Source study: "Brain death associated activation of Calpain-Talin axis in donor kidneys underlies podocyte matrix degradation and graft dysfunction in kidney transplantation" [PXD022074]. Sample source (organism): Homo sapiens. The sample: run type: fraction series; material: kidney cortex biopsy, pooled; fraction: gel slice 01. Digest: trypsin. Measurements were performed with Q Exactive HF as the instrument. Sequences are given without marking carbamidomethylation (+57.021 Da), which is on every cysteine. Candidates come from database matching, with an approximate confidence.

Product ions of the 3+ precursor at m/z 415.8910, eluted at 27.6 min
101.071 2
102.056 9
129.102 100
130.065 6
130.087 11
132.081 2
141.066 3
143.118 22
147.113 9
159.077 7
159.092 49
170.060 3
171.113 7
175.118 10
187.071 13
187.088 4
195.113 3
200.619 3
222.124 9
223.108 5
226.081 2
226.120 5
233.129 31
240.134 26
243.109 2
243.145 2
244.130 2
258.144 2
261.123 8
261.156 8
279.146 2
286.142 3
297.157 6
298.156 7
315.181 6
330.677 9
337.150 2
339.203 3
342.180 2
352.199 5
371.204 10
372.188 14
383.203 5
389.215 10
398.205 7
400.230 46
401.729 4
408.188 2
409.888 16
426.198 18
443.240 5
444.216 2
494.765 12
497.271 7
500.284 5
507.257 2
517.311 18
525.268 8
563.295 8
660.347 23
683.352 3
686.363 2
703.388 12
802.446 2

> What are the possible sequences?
{"EKGEVWKQNK": 0.99}

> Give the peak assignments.
y1-H2O	129.102
W immonium	159.092
b2-H2O	240.134
b4-H2O	426.198
y4	517.311
precursor-H2O³⁺	409.888
y3-NH3	372.188
y5	703.388
y8²⁺	494.765
y1-NH3	130.087
y3-H2O	371.204
y3	389.215
y1	147.113
a1	102.056
b5-H2O	525.268
y2	261.156
b3-H2O	297.157
y4-NH3	500.284
int(WKQ)	443.240
y5²⁺	352.199
y6²⁺	401.729
int(GEV)	286.142
y3²⁺	195.113
b2	258.144
y2-NH3	244.130
y5-NH3	686.363
y2-H2O	243.145
Q immonium	101.071

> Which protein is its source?
Low-density lipoprotein receptor-related protein 2 (LRP2, P98164), residues 4290 to 4299.

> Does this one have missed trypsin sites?
No cut occurred after K2 and K7, so the count is 2.

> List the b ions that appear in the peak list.
b2.